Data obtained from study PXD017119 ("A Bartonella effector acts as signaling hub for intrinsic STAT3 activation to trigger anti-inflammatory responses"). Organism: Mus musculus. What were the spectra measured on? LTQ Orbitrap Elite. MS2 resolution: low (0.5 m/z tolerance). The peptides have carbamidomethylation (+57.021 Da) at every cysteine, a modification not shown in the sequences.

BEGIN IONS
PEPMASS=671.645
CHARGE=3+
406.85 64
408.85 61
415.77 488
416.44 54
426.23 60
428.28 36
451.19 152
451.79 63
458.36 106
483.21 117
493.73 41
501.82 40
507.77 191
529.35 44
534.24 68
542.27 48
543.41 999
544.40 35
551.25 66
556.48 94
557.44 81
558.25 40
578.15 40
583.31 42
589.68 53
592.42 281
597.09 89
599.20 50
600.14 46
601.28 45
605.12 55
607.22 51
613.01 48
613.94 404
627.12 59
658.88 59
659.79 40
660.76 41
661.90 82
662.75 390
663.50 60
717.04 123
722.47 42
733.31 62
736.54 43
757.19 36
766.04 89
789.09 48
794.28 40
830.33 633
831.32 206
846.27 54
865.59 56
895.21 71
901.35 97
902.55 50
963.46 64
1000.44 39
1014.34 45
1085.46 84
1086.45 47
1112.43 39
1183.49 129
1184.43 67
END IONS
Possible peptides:
  GS(ph)PDGSHPVVVAPYSGGPPR: 95%
PTMs: phosphorylation on S2
Formula: C85H130N25O30P
Theoretical neutral mass: 2011.9153 Da
Measured neutral mass: 2011.913 Da
Peak identities: 415.77 -> y8(2+); 426.23 -> y4; 451.19 -> y9(2+); 458.36 -> b10-H3PO4(2+); 483.21 -> y5; 543.41 -> b12-H3PO4(2+); 556.48 -> b11(2+); 592.42 -> b12(2+); 597.09 -> y18(3+); 717.04 -> y14(2+) or b15-H3PO4(2+); 722.47 -> b14(2+); 733.31 -> y7; 766.04 -> b15(2+); 789.09 -> y16(2+); 794.28 -> b16(2+); 830.33 -> y8; 831.32 -> y8 iso1; 901.35 -> y9; 1000.44 -> y10; 1085.46 -> b12-H3PO4; 1086.45 -> b12-H3PO4 iso1; 1112.43 -> b11; 1183.49 -> b12; 1184.43 -> b12 iso1